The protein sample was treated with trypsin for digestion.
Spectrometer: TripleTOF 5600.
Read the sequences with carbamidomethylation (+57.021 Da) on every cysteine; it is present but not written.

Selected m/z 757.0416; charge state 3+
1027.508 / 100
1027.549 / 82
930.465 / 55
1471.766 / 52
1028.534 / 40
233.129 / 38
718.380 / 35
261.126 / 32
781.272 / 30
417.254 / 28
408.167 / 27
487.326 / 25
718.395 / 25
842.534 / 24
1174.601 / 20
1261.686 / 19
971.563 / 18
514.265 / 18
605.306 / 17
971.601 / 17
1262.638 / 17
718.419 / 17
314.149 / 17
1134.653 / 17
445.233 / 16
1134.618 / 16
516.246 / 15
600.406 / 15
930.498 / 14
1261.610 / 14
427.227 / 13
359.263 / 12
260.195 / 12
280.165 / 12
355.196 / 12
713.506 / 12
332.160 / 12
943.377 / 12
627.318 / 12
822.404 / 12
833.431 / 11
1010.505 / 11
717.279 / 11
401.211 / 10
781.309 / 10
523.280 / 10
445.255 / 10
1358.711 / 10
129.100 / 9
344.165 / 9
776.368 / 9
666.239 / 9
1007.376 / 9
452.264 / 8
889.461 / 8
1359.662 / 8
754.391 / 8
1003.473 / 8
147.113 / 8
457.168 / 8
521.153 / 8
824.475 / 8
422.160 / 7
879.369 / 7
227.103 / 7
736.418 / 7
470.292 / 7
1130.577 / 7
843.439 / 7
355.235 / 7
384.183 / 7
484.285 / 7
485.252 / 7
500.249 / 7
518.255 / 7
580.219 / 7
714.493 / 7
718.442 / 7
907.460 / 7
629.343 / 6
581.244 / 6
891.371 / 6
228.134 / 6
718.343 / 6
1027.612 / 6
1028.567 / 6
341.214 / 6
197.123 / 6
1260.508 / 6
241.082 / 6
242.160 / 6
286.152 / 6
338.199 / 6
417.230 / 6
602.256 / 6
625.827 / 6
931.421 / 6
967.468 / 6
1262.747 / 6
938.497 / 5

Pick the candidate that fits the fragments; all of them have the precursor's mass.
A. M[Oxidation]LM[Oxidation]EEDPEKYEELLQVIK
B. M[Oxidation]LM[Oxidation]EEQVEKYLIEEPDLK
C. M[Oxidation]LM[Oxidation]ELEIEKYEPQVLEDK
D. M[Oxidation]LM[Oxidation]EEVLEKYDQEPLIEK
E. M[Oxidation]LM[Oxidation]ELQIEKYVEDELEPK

Choice A, M[Oxidation]LM[Oxidation]EEDPEKYEELLQVIK. Ion matches (b and y): 15 for A, 6 for B, 3 for C, 5 for D and 3 for E.

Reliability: 99%
Peak identities:
147.11: y1
233.13: a2
260.20: y2
261.13: b2
344.17: b3-CH4SO
355.20: internal PEK
355.24: internal LLQ
359.26: y3
408.17: b3
470.29: y4-NH3
487.33: y4
521.15: internal M[Oxidation]EED
600.41: y5
666.24: b5
713.51: y6
717.28: b6-CH4SO
736.42: y12-NH3 2+
781.27: b6
842.53: y7
971.56: y8
1007.38: b8
1134.65: y9
1262.75: y10